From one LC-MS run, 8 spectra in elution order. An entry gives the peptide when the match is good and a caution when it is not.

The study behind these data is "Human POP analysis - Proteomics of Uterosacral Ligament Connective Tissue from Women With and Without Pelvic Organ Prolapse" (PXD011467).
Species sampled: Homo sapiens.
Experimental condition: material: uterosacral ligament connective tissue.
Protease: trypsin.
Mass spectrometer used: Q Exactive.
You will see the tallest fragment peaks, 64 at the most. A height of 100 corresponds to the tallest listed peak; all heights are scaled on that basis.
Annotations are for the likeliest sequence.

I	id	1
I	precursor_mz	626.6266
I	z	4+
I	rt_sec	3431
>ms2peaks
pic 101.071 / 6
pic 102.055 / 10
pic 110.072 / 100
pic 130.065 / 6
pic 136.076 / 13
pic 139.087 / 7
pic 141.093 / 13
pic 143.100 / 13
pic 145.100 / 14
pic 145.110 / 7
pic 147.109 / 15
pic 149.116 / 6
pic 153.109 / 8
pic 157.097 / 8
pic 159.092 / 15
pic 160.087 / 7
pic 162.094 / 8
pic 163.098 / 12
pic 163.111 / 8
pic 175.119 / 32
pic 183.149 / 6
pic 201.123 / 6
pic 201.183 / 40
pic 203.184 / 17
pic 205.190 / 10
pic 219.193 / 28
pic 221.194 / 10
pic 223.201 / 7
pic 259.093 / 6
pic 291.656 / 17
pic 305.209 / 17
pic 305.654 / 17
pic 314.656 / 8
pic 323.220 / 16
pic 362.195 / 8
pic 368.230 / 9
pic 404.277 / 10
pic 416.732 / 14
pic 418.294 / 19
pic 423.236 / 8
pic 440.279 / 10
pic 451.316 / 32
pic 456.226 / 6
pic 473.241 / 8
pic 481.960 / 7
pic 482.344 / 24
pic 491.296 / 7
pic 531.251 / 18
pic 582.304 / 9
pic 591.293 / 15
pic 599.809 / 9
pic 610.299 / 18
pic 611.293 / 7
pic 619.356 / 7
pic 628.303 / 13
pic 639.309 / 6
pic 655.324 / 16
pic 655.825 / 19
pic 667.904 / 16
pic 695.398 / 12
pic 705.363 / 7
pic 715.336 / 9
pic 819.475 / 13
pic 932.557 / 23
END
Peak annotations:
  110.072 immonium H
  175.119 y1+
  482.344 b3++
  932.557 y8+
  418.294 b1+
  667.904 b6++
  819.475 y7+
  368.230 y3-NH3+
  619.356 y5+
  491.296 b7+++
Sequence: (+304.21)-IIK(+304.21)PC(+57.02)NHVLSLSFPIR isolated at M+1
ID confidence: 0.98
Alternatives: none in contention
Chemical formula: C101[13C]14H192N30[15N]2O27S
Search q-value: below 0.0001
Precursor neutral mass: 2502.477 Da (M+1 peak)

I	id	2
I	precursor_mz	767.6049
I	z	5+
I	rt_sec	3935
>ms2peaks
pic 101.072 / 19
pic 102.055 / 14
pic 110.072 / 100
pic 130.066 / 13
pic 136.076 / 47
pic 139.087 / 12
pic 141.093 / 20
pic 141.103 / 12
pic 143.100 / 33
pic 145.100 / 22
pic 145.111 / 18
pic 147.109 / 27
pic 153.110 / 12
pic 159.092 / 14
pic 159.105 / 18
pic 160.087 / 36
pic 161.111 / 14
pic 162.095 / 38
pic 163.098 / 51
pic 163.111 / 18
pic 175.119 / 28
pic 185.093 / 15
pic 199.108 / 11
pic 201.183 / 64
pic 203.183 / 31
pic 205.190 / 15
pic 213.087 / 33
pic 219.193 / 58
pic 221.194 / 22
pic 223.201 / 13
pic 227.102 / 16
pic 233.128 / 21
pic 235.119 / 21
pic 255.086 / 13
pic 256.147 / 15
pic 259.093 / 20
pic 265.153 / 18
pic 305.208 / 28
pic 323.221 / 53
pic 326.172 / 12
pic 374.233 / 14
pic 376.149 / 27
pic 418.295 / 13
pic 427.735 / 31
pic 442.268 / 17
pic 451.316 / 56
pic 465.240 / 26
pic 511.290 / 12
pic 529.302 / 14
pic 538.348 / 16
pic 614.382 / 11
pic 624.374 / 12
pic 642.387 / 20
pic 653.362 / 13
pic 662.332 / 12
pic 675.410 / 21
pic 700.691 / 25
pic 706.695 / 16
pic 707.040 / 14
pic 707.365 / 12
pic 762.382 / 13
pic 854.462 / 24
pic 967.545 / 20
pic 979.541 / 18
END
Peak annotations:
  110.072 immonium H
  451.316 y1+
  136.076 immonium Y
  427.735 b5++
  305.208 intact tag
  376.149 PYD internal
  854.462 b5+
  675.410 y3+
  967.545 b6+
  642.387 b3+
  101.072 immonium Q
  265.153 b2++
  979.541 y14++
  442.268 b1+
  538.348 y2+
  256.147 b2-H2O++
  529.302 b2+
  102.055 immonium E
  653.362 y14+++
  326.172 LPD internal
  624.374 b3-H2O+
  511.290 b2-H2O+
  614.382 a3+
Sequence: (+304.21)-HSLPDLPYDYGALEPHINAQIMQLHHSK(+304.21) isolated at M+1
ID confidence: 0.85
Alternatives: none in contention
Chemical formula: C159[13C]14H266N46[15N]2O48S
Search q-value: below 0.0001
Organism: Homo sapiens
Precursor neutral mass: 3832.988 Da (M+1 peak)

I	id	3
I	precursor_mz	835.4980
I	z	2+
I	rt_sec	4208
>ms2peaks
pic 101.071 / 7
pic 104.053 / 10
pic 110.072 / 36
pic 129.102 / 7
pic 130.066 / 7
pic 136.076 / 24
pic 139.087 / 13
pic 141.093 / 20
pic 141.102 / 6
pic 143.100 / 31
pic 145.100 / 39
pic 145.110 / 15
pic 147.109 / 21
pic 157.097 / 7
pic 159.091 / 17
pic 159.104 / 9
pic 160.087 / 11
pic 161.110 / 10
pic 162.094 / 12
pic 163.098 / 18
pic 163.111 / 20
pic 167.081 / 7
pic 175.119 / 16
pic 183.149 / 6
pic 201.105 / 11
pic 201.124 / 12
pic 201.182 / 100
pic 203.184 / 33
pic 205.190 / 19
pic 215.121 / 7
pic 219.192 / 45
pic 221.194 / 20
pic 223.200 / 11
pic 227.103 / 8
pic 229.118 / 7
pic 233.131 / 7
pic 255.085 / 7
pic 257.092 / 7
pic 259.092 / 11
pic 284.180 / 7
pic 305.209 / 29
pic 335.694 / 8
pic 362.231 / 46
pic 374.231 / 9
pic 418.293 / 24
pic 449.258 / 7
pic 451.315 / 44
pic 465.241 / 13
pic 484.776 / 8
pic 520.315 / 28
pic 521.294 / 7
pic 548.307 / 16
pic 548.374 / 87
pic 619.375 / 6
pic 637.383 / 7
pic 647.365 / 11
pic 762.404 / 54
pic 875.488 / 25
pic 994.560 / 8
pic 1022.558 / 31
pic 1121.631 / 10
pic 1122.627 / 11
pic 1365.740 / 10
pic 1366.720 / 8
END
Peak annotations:
  548.374 y2+
  762.404 b4+
  362.231 b1+
  451.315 y1+
  1022.558 b6+
  305.209 intact tag
  520.315 a2+
  875.488 b5+
  159.091 immonium W
  548.307 b2+
  1122.627 b7+ isotope
  1121.631 b7+
  994.560 a6+
  619.375 a3+
Sequence: (+304.21)-GWVDLFVPK(+304.21) isolated at M+1
ID confidence: 0.99
Alternatives: none in contention
Chemical formula: C67[13C]14H125N17[15N]2O18
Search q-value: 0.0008
Organism: Homo sapiens
Precursor neutral mass: 1668.981 Da (M+1 peak)

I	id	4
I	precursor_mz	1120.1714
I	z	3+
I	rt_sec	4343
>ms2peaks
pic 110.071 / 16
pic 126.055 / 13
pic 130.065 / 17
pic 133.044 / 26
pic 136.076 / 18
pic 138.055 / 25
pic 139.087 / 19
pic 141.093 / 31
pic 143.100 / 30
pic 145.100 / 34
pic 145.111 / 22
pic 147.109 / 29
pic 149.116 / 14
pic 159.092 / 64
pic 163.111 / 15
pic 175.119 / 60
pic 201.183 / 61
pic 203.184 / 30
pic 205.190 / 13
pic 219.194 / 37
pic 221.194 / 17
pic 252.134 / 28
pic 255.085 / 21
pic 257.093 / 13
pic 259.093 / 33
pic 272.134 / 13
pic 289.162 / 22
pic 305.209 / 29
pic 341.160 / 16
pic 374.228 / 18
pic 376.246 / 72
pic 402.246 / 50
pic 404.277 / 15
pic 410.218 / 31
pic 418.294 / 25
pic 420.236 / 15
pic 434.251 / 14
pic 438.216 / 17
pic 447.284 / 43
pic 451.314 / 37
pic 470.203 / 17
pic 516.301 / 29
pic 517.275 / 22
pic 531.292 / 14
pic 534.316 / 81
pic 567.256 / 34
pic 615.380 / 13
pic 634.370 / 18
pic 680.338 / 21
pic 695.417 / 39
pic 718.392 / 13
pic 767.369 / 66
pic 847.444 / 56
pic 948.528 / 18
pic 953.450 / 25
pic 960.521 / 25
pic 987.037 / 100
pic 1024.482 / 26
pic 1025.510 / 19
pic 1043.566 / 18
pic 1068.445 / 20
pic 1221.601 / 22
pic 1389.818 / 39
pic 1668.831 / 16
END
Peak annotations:
  534.316 b3+
  376.246 b1+
  767.369 y6+
  159.092 immonium W
  175.119 y1+
  847.444 b6+
  402.246 y3+
  447.284 b2+
  567.256 PPGWE internal
  516.301 b3-H2O+
  252.134 PPG internal
  1024.482 y8+
  133.044 immonium C(cam)
  960.521 b7+
  953.450 y7+
  289.162 y2+
  517.275 y4+
  1221.601 b9+
  680.338 y5+
  1068.445 y17++
  136.076 immonium Y
  1043.566 b8-H2O+
  470.203 PGWE internal
  341.160 PGW internal
  272.134 y2-NH3+
  718.392 b5+
Sequence: (+304.21)-AASPSELTC(+57.02)PPGWEWEDDAWSYDINR isolated at M+2
ID confidence: 0.99
Alternatives: none in contention
Chemical formula: C142[13C]7H210N37[15N]O49S
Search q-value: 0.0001
Organism: Homo sapiens
Precursor neutral mass: 3357.492 Da (M+2 peak)

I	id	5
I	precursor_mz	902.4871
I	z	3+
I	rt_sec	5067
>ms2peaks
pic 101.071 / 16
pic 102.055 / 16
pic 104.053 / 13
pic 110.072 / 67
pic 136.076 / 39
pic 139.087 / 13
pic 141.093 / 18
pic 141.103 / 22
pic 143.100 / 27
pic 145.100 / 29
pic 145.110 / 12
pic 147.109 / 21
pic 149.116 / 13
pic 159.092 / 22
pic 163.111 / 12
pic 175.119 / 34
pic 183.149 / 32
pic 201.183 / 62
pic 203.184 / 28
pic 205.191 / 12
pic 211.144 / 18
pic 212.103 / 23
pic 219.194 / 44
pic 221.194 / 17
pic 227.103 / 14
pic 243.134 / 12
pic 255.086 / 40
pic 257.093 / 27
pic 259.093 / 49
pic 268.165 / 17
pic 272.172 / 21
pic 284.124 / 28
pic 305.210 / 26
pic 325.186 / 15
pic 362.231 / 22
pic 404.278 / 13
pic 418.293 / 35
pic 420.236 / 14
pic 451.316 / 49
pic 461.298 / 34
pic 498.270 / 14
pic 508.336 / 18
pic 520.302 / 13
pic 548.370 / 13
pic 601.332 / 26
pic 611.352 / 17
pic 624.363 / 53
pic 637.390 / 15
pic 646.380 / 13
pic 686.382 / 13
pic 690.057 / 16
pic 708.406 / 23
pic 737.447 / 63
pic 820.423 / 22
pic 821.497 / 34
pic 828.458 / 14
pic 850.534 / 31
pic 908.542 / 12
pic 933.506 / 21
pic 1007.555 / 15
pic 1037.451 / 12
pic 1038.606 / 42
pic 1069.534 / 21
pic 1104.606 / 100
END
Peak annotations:
  1104.606 y10+
  737.447 b4+
  624.363 b3+
  136.076 immonium Y
  175.119 y1+
  821.497 y7+
  461.298 b2+
  850.534 b5+
  284.124 PAD internal
  708.406 y6+
  362.231 b1+
  1007.555 y9+
Sequence: (+304.21)-GVYIIGSSGFDSIPADLGVIYTR isolated at M+1
ID confidence: 0.90
Alternatives: none in contention
Chemical formula: C117[13C]7H194N29[15N]O37
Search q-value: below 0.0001
Organism: Homo sapiens
Precursor neutral mass: 2704.439 Da (M+1 peak)

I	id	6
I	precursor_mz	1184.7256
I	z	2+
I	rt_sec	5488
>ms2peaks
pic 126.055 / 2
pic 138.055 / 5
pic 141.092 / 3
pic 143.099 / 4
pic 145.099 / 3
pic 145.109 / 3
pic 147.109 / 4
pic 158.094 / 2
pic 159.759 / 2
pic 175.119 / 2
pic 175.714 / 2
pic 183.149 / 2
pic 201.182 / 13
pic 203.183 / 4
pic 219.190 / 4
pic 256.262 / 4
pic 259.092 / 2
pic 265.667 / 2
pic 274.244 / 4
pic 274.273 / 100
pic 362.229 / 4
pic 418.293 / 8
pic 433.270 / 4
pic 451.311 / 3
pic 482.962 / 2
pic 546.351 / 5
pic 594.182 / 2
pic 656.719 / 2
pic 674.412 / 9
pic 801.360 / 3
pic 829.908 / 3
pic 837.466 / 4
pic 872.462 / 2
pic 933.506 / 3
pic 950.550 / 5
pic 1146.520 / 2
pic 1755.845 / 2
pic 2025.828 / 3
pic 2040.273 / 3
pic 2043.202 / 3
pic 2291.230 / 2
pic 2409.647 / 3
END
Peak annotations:
  674.412 b4+
  950.550 b6+
  546.351 b3+
  362.229 b1+
  433.270 b2+
  837.466 b5+
  451.311 y1+
  933.506 b6-NH3+
Sequence: (+304.21)-GALQYLVPILTQTLTK(+304.21) isolated at M+1
ID confidence: 0.85
Alternatives: none in contention
Chemical formula: C96[13C]14H187N25[15N]2O29
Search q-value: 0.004
Organism: Homo sapiens
Precursor neutral mass: 2367.437 Da (M+1 peak)

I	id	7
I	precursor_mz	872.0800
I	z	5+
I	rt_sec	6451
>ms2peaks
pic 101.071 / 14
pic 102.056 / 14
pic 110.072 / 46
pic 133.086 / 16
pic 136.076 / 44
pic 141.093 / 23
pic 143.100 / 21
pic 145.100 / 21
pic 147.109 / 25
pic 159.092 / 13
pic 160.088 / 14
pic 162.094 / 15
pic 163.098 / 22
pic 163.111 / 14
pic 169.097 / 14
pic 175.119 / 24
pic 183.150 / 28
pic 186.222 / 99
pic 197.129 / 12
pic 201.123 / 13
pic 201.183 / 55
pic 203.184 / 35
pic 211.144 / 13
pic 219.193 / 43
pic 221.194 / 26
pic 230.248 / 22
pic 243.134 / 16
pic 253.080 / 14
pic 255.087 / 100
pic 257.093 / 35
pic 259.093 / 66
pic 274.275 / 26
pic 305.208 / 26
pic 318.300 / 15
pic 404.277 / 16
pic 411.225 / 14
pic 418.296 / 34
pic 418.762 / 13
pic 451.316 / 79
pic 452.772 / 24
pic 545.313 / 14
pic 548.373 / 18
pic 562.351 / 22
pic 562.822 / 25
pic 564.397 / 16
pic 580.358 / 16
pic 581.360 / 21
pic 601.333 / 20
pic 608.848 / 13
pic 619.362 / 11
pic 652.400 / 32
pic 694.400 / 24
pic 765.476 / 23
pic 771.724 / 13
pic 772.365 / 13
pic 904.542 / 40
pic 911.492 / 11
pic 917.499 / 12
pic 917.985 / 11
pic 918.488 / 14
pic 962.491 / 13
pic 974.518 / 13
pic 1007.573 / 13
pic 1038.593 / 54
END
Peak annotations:
  451.316 y1+
  136.076 immonium Y
  904.542 y5+
  652.400 b3+
  305.208 intact tag
  452.772 y5++
  694.400 y3+
  765.476 b4+
  562.351 y2-NH3+
  581.360 b2+
  102.056 immonium E
  101.071 immonium Q
Sequence: (+304.21)-YIAIASTTVETTDPEK(+304.21)EVEPALELLEPIDQK(+304.21) isolated at M+1
ID confidence: 0.60
Alternatives: none in contention
Precursor neutral mass: 4355.364 Da (M+1 peak)

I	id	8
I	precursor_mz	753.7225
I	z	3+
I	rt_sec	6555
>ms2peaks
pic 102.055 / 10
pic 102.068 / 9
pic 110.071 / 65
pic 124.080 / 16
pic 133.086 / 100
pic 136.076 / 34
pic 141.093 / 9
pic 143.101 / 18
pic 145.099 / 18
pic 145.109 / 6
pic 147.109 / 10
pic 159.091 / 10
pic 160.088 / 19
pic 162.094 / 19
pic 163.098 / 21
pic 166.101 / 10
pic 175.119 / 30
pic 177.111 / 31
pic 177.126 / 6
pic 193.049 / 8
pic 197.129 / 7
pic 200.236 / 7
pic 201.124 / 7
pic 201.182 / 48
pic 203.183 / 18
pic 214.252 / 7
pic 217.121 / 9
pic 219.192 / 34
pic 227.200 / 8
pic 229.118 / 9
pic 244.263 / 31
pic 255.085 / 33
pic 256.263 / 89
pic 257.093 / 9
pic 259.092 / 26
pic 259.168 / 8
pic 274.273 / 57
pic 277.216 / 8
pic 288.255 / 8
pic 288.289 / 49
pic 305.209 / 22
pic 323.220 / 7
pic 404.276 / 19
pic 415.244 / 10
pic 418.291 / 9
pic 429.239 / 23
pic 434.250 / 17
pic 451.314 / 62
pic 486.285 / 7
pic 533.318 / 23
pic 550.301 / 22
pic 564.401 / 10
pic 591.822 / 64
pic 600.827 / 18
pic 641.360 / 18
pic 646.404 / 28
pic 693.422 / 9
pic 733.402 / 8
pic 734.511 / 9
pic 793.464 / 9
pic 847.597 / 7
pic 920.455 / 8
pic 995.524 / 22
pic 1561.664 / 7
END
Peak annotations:
  175.119 y1+
  646.404 b3+
  533.318 b2+
  305.209 intact tag
  995.524 b6+
  434.250 b1+
  102.055 immonium E
  159.091 immonium W
  793.464 b4+
  920.455 y8+
Sequence: (+304.21)-EVIFSDITENSATVSWR isolated at M+1
ID confidence: 0.70
Alternatives: none in contention
Precursor neutral mass: 2258.146 Da (M+1 peak)